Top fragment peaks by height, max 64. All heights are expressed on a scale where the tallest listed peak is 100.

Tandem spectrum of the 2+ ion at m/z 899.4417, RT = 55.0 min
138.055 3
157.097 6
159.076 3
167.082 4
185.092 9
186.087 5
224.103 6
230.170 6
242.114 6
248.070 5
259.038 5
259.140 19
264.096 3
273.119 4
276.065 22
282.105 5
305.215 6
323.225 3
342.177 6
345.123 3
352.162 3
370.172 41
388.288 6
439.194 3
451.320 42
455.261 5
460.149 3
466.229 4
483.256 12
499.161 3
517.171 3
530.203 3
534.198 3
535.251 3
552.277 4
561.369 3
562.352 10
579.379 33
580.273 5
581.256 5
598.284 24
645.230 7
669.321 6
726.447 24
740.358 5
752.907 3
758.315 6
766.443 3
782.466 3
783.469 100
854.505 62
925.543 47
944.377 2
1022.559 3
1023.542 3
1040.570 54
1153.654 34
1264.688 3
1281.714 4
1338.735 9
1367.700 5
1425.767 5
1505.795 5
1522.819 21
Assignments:
451.320	y1
579.379	y2
726.447	y3
783.469	y4
854.505	y5
925.543	y6
1040.570	y7
1153.654	y8
1281.714	y9
1338.735	y10
1425.767	y11
1522.819	y12
276.065	b2
460.149	b4
517.171	b5
645.230	b6
758.315	b7
944.377	b9
561.369	y2-H2O
562.352	y2-NH3
766.443	y4-NH3
1022.559	y7-H2O
1023.542	y7-NH3
1264.688	y9-NH3
1505.795	y12-NH3
752.907	y12-H2O++
499.161	b5-H2O
248.070	a2
345.123	a3
157.097	int. PS-CO
167.082	int. PS-H2O
185.092	int. PS
186.087	int. GQ
224.103	int. PSG-H2O
242.114	int. PSG
273.119	int. SGQ
370.172	int. PSGQ
483.256	int. PSGQL
598.284	int. PSGQLD
305.215	cleaved tag
Hits: {"DC(+57.02)PSGQLDAAGFQK(+304.21)": 0.99}
Mods: carbamidomethylation on C2 and a TMTpro tag on K14 | Elemental formula: C70[13C]7H121N19[15N]2O26S | Calculated mass: 1796.8688 Da | Intensity explained: 85% | Backbone bonds with an ion: 12 of 13 | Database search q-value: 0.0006 | Protein match: Neuronal calcium sensor 1 (Ncs1, P62168) | Position in protein: 37-50 | Taxon: Rattus norvegicus | Precursor neutral mass: 1796.869 Da | Residues the ladder does not order: D1-C2

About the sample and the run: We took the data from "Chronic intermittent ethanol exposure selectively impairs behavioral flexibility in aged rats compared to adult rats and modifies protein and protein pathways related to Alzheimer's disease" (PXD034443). Organism of origin: Rattus norvegicus. Peptides were generated by digestion with trypsin. Tandem mass spectra were obtained on Q Exactive HF.